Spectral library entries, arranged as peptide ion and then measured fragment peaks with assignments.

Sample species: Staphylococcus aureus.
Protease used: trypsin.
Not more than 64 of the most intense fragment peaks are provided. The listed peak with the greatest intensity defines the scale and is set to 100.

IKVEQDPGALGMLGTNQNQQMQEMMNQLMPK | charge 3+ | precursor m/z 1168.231
242.187:7 b2
243.110:10 internal NQ
244.166:100 y2
306.160:4
341.256:4 b3
356.194:4 internal NQL
375.207:36 y3
385.208:5
472.204:5 internal VEQD
487.233:4 internal MNQL
488.293:10 y4
598.357:7 b5
616.356:7 y5
628.296:4
640.349:5
696.366:4 b6-NH3
713.385:49 b6
730.398:20 y6
810.402:4
861.441:20 y7
867.453:5 b8
868.450:6 b17-NH3^2
876.945:4 b17^2
934.476:4
938.499:23 b9
992.475:21 y8
998.489:5
1040.514:5
1051.582:28 b10
1053.557:5
1054.497:4
1055.152:5
1055.470:5
1062.531:5
1108.612:10 b11
1121.520:26 y9
1154.568:4
1232.552:10 y10-NH3
1239.645:26 b12
1249.577:26 y10
1282.618:4
1283.625:5
1352.732:27 b13
1380.626:30 y11
1396.154:6
1409.767:7 b14
1410.738:7
1491.652:8 y12-NH3
1508.682:25 y12
1510.718:11
1511.797:6
1619.728:7 y13-NH3
1624.841:6 b16
1625.839:8 b16 M+1
1636.736:9 y13
1638.729:6
1747.892:4
1750.783:13 y14
1753.894:8
1866.921:5 b18
1867.950:5
1879.839:5
1994.957:5
2151.965:6
Conf.: 99%

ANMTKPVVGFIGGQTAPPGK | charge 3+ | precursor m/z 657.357
136.061:3
141.066:5
147.113:4 y1
169.060:4 b2-NH3
171.112:3 internal IG
178.053:5
183.149:27
186.087:15 b2
187.071:9
197.128:4 internal PV
204.134:4 y2
210.025:4
211.144:10
249.072:15
270.145:8 internal TAP
285.155:6
286.141:6
296.196:3 internal PVV
301.116:5
301.187:17 y3
311.172:5
317.126:4 b3
320.108:4
328.196:4
356.193:16 internal IGGQ
357.175:6
369.175:3
370.207:5
380.230:7 y4-H2O
397.181:4
398.240:100 y4
402.246:5
414.199:6
418.175:5 b4
441.280:4
452.249:4 y5-NH3
469.277:22 y5
495.740:18
500.285:4 internal PVVGF
564.288:25
565.348:4
570.323:9 y6
582.361:6
607.807:5
628.383:7
630.355:4
733.300:4
742.388:5 b7
755.410:9 y8
780.337:16
802.406:5
812.426:43 y9
882.465:9
886.477:4
893.420:4
898.484:18 b9
917.433:39
925.510:6 y10
957.508:5
990.473:11
1030.521:7
1045.553:19 b10
1127.564:5
1129.595:4 y12
Conf.: 99%

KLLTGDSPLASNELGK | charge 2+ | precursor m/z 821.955
129.102:100 y1-H2O
130.086:11 y1-NH3
136.062:20
141.102:8
147.112:24 y1
152.056:17
178.053:13
186.124:12 y2-H2O
195.015:10
197.165:31
199.181:8
204.134:47 y2
210.025:17
224.177:9 b2-H2O
234.144:11
242.186:13 b2
244.129:14
272.171:17
315.203:14
317.219:27 y3
331.128:9
335.192:9
337.260:17 b3-H2O
355.272:30 b3
358.267:8
438.308:10 b4-H2O
456.319:13 b4
560.304:11 y5
628.365:21 b6
647.337:18 y6
650.343:10
663.847:10 b13^2
664.357:8
692.356:10 y14-H2O^2
715.395:14 b7
718.374:21 y7
726.358:7
771.899:8
812.428:8
812.944:27 precursor-H2O^2
813.454:31
831.449:7 y8
901.496:9
919.497:11
920.503:14
925.539:13 b9
928.510:50 y9
996.579:11 b10
997.561:10
1015.543:38 y10
1056.553:12
1057.552:15
1083.596:10 b11
1084.613:8
1130.569:14 y11
1186.586:10
1187.602:45 y12
1288.639:84 y13
1299.680:8
1326.690:25 b13
1401.719:38 y14
1422.822:7
1439.775:16 b14
1514.807:16 y15
Conf.: 99%

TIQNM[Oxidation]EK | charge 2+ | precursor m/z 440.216
68.543:2
70.066:2
74.061:10 a1
84.045:2 imm(E-H2O)
84.081:2 imm(K-NH3)
86.097:12 imm(L/I)
101.071:7 imm(Q)
104.053:1 imm(M)
110.072:1
129.102:3 y1-H2O
142.123:2
143.118:4
147.113:3 y1
169.134:2
175.119:1
187.144:100 a2
197.129:1 b2-H2O
215.139:11 b2
246.182:1
303.202:2
309.670:1
317.128:1
354.654:1
376.666:2
389.693:3 y6^2
410.185:1
418.704:2
420.119:2
463.234:3
491.193:3
519.186:2 internal QNM[Oxidation]E
550.267:6
647.283:1 y5-H2O
648.268:2 y5-NH3
665.293:40 y5
778.380:2 y6
Conf.: 90%